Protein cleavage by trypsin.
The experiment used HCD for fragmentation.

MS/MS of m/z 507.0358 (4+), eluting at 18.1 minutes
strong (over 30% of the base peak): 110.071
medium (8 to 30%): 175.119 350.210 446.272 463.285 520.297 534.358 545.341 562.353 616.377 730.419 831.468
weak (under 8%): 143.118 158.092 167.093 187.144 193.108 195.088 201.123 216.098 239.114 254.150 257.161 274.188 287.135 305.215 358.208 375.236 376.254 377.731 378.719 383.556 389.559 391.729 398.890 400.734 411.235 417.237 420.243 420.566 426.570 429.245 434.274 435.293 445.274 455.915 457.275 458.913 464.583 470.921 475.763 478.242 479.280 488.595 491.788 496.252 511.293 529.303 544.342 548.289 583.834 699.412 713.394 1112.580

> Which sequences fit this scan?
(+304.21)-ASVHTLSGHTNAVATVR
Probability: 99%

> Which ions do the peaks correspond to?
175.119 → y1
274.188 → y2
375.236 → y3
446.272 → y4
545.341 → y5
616.377 → y6
730.419 → y7
831.468 → y8
1112.580 → y11
488.595 → y14(3+)
376.254 → b1
463.285 → b2
562.353 → b3
699.412 → b4
350.210 → b4(2+)
400.734 → b5(2+)
457.275 → b6(2+)
529.303 → b8(2+)
398.890 → b9(3+)
158.092 → y1-17
257.161 → y2-17
358.208 → y3-17
429.245 → y4-17
713.394 → y7-17
475.763 → y9-18(2+)
445.274 → b2-18
544.342 → b3-18
391.729 → b5-18(2+)
491.788 → b7-18(2+)
520.297 → b8-18(2+)
435.293 → a2
534.358 → a3
167.093 → int. GH-28
195.088 → int. GH
201.123 → int. LS
216.098 → int. TN
239.114 → int. HT
287.135 → int. TNA
110.071 → imm(H)
305.215 → tag ion